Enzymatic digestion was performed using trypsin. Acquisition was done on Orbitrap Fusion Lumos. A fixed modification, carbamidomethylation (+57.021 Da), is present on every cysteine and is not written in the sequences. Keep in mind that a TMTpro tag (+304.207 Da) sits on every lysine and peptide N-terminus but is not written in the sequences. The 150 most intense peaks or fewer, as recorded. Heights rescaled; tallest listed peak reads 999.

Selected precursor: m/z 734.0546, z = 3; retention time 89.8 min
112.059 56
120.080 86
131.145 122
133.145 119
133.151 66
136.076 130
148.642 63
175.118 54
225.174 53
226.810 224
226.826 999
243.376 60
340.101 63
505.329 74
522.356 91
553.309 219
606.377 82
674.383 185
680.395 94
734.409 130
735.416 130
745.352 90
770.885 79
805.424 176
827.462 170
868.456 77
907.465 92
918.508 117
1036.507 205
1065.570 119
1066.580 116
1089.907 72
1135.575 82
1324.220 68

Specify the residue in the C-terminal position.
The residue is arginine (R).

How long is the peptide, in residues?
The peptide has 17 residues.

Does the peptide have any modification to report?
Yes, it carries deamidation on N5.

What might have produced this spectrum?
VTTEN(+0.98)GEVFLMGLVTER
Certainty: probable

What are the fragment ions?
120.080: imm. F | 131.145: tag reporter | 133.145: tag reporter | 133.151: tag reporter | 175.118: y1 | 505.329: b2 | 606.377: b3 | 674.383: y6 | 805.424: y7 | 907.465: b6 | 918.508: y8 | 1036.507: b7 | 1065.570: y9 | 1066.580: y9+i | 1135.575: b8

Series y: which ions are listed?
y1, y6, y7, y8 and y9.

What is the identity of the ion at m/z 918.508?
Assignment for m/z 918.508: y8, i.e. the last 8 residues (LMGLVTER), charge 1+.

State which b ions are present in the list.
b2, b3, b6, b7 and b8.

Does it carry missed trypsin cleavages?
No missed cleavages.